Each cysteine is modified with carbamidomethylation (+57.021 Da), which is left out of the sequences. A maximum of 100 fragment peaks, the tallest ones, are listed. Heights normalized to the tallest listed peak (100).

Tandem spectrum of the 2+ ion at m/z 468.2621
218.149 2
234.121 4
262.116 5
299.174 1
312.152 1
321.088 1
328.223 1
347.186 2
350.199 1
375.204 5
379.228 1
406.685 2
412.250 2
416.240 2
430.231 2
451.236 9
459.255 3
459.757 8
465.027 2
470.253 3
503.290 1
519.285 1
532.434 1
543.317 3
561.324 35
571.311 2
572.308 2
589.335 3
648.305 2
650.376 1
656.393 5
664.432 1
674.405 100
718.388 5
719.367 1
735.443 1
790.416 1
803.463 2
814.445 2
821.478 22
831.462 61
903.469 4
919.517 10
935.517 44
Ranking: {"NFLK[+86.0368]EAK": "90%"}
Error: -2.9 ppm; Explained intensity: 68%; Bond coverage: 5 of 6; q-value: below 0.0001; Observed mass: 934.510 Da; Order not shown by the fragments: A6-K7
Marked peaks:
674.405 → y5
935.517 → p
561.324 → y4
821.478 → y6
459.757 → p-NH3++
375.204 → b3
656.393 → y5-H2O
262.116 → b2
718.388 → b5
234.121 → a2
459.255 → p-H2O++
543.317 → y4-H2O
589.335 → b4
803.463 → y6-H2O
347.186 → y3
218.149 → y2
572.308 → b4-NH3
328.223 → int LK[+86.0368]

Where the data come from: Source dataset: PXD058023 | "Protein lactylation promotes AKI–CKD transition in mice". Organism of origin: Mus musculus. Sample details: material: kidney. The proteins were cleaved with trypsin. Note that the instrument was timsTOF Pro. Charge deconvolution was applied to those fragments whose charge was readable.